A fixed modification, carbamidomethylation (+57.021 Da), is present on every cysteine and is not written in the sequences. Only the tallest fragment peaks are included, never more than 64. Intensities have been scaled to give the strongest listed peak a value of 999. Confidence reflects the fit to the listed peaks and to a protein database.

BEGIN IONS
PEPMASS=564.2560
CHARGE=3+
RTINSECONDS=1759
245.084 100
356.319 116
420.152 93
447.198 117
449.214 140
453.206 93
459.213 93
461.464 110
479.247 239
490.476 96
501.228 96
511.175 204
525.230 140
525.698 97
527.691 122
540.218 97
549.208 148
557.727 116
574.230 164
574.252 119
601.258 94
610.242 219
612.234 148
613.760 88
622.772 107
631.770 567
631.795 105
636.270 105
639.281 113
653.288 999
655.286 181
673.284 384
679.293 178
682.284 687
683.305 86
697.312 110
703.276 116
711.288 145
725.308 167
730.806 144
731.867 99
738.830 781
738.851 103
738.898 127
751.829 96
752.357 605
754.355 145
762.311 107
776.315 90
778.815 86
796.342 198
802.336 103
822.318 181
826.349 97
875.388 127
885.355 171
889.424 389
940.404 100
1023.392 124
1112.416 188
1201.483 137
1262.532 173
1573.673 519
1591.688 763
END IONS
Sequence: VDLTEEEHVCSSASK (confidence 99%)
Mods: only the fixed ones
Theoretical neutral mass: 1689.7516 Da
Error: -3.2 ppm
Intensity explained: 37%
Order not shown by the fragments: H8-V9, S11-K15
Fragment annotation: 479.247 [y5], 622.772 [y11-18^2], 631.770 [y11^2], 639.281 [y6], 673.284 [y12-18^2], 682.284 [y12^2], 738.830 [y13^2], 796.342 [y14^2], 875.388 [y8], 1262.532 [y11], 1573.673 [y14-18], 1591.688 [y14]

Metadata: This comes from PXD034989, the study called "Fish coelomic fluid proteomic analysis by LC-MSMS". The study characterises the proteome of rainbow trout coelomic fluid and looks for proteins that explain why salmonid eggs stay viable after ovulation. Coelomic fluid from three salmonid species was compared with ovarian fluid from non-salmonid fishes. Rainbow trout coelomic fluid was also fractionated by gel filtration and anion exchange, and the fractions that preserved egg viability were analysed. Proteins were subjected to digestion with trypsin. Spectra from timsTOF Pro.